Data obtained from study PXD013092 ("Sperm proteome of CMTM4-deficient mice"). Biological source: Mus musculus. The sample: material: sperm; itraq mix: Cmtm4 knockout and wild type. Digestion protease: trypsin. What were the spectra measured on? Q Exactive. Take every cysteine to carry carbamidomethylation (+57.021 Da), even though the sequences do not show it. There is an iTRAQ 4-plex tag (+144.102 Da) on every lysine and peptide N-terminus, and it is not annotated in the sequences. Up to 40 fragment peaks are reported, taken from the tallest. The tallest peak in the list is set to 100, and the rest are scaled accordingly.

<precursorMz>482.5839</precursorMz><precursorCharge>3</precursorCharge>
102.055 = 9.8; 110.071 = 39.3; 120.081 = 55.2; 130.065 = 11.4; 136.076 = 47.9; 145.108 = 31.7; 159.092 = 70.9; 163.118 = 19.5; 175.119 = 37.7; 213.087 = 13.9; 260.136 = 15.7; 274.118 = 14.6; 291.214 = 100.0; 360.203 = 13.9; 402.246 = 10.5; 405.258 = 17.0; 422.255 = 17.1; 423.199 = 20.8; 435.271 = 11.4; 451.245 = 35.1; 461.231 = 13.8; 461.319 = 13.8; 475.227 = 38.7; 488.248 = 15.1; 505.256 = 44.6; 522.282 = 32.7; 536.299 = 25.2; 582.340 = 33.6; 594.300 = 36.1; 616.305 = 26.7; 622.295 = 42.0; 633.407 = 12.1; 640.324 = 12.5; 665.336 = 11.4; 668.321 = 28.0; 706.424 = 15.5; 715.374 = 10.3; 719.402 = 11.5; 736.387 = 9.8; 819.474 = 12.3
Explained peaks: y1 +K = 291.214, y2 +M = 422.255, y3 +N = 536.299, y4 +E = 665.336, b3 +MTQ = 505.256, b4 +Y = 668.321, y3-NH3²⁺ = 260.136, a4 = 640.324, imm E = 102.055, imm Y = 136.076, whole tag = 145.108
Possible identities:
1. MTQYLENMK, secure
Modified residues: only the fixed ones; Formula: C57[13C]6H104N14[15N]2O18S2; Precursor error: +0.1 ppm; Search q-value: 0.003; Protein: NADH-cytochrome b5 reductase 2 (Cyb5r2, Q3KNK3); Neutral mass: 1444.730 Da; Order not fixed by the main ion series: M1-Q3